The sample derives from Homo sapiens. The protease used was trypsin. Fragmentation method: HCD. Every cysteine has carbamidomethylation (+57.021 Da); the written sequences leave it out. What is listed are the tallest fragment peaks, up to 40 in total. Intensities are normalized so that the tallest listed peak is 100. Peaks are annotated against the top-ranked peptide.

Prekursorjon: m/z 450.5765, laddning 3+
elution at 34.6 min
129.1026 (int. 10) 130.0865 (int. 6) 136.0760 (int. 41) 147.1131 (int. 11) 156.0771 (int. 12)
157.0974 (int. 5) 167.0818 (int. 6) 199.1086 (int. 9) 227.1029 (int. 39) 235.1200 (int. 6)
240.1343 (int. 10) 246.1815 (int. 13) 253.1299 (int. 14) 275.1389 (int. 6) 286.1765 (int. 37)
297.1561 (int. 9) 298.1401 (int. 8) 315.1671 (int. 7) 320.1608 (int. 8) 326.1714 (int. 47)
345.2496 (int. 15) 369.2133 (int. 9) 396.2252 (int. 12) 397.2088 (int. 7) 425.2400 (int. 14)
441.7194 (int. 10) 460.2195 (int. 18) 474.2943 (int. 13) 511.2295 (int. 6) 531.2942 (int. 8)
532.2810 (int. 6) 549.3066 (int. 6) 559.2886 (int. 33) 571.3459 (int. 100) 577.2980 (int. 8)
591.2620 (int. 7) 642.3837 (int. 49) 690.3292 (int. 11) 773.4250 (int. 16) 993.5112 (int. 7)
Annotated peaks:
| m/z | ion |
|---|---|
| 147.1131 | y1+ |
| 246.1815 | y2+ |
| 345.2496 | y3+ |
| 474.2943 | y4+ |
| 571.3459 | y5+ |
| 286.1765 | y5++ |
| 642.3837 | y6+ |
| 773.4250 | y7+ |
| 993.5112 | y9+ |
| 157.0974 | b2+ |
| 577.2980 | b6+ |
| 130.0865 | y1-NH3+ |
| 240.1343 | b3-H2O+ |
| 396.2252 | b5-H2O+ |
| 559.2886 | b6-H2O+ |
| 690.3292 | b7-H2O+ |
| 129.1026 | a2+ |
| 549.3066 | a6+ |
| 199.1086 | int(PE-CO) |
| 227.1029 | int(PE) |
| 298.1401 | int(APE) |
| 315.1671 | int(GTVG) |
| 320.1608 | int(VGY) |
| 326.1714 | int(PEV) |
| 397.2088 | int(APEV) |
| 425.2400 | int(PEVV) |
| 136.0760 | imm. Y |
Assignment: VGTVGYMAPEVVK (confidence 99%)
Precursor error: +1.2 ppm
Explained intensity: 82%
Taxon: Homo sapiens
Precursor neutral mass: 1348.708 Da
Order not shown by the fragments: V1-G2, T3-V4, G5-Y6